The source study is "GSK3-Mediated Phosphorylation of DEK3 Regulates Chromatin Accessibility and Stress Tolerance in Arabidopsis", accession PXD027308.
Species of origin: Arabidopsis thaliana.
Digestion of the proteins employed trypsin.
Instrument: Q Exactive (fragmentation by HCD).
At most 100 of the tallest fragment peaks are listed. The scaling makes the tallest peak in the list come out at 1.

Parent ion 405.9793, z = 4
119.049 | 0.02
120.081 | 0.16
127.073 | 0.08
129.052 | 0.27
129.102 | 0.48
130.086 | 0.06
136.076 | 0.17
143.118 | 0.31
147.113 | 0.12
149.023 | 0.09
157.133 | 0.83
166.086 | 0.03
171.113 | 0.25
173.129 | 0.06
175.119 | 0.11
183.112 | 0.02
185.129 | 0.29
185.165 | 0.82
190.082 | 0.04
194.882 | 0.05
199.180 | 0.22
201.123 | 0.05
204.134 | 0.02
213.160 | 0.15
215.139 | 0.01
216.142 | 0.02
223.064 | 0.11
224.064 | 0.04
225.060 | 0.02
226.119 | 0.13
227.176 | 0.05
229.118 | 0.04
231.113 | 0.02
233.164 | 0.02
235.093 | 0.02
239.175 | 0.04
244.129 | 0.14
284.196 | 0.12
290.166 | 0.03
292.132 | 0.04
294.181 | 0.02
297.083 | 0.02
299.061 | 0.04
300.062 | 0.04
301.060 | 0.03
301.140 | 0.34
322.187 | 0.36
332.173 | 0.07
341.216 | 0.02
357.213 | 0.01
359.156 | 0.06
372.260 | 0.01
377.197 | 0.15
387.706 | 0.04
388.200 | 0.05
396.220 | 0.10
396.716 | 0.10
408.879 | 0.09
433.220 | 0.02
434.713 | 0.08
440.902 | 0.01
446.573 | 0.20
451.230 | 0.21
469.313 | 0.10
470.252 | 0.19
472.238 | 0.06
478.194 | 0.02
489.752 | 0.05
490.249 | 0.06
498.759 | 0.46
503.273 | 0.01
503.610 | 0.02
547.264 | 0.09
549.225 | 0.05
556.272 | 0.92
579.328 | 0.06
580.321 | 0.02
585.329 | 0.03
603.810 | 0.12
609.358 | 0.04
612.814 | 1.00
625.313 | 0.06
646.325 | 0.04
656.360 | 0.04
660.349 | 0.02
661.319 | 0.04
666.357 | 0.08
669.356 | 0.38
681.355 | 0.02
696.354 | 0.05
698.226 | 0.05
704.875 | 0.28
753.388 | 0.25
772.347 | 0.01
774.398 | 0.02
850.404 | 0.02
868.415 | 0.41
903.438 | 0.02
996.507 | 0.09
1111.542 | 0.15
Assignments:
175.119	y1 +R
322.187	y2 +F
451.230	y3 +E
226.119	y3++
579.328	y4 +K
290.166	y4++
666.357	y5 +S
753.388	y6 +S
377.197	y6++
868.415	y7 +D
434.713	y7++
996.507	y8 +K
498.759	y8++
1111.542	y9 +D
556.272	y9++
612.814	y10++ +I
408.879	y10+++
669.356	y11++ +L
446.573	y11+++
704.875	y12++ +A
470.252	y12+++
503.273	y13+++ +V
213.160	b2 +LV
284.196	b3 +A
433.220	y3-H2O
850.404	y7-H2O
489.752	y8-H2O++
490.249	y8-NH3++
547.264	y9-H2O++
603.810	y10-H2O++
660.349	y11-H2O++
696.354	y12-NH3++
185.165	a2
143.118	int(VA-CO)
157.133	int(AL-CO)
171.113	int(VA)
185.129	int(AL)
199.180	int(LI-CO)
201.123	int(ID-CO)
227.176	int(LI)
229.118	int(ID)
244.129	int(DK)
357.213	int(IDK)
359.156	int(DKD)
472.238	int(IDKD)
120.081	Imm-F
503.610	y13+++ M+1
First choice: LVALIDKDSSKEFR (99%)
Mods: none; Cleavages seen: 13 of 13; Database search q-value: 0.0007; Observed mass: 1619.888 Da; Stretches of unproven order: none